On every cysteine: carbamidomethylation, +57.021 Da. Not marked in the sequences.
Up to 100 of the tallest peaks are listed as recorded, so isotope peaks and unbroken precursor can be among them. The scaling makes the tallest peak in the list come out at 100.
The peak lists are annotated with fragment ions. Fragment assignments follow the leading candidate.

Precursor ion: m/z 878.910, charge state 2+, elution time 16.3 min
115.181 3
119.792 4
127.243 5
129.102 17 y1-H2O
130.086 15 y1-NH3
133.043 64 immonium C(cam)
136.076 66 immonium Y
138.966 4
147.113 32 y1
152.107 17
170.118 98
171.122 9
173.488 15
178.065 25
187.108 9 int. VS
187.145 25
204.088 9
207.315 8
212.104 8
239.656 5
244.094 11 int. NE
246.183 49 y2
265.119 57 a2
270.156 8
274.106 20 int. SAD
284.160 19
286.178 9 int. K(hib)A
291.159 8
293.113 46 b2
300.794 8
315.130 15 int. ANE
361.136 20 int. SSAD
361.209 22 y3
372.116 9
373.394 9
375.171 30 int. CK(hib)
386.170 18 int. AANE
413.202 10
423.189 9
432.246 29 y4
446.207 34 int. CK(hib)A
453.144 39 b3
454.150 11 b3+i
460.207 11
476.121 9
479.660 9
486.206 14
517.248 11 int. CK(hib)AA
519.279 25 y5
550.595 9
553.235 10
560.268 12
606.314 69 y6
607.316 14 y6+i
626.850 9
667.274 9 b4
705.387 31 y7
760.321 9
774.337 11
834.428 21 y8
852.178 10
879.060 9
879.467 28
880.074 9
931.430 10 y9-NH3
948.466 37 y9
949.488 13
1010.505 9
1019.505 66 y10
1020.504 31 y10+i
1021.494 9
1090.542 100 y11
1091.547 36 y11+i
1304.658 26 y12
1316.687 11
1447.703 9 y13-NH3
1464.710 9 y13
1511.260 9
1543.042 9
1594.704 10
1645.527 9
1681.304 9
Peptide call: YECK(hib)AANEVSSADVK, strong
Elemental formula: C73H117N19O29S
Backbone bonds with an ion: 13 of 14
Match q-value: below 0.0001

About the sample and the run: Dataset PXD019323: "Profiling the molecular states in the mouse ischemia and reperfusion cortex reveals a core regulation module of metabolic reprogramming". In terms of species, the sample is from Mus musculus. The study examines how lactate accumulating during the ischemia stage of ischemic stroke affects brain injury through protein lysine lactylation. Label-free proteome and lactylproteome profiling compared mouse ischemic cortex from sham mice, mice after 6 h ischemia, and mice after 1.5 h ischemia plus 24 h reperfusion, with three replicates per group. Proteolysis: trypsin. Fragmentation: HCD; instrument: Q Exactive Plus.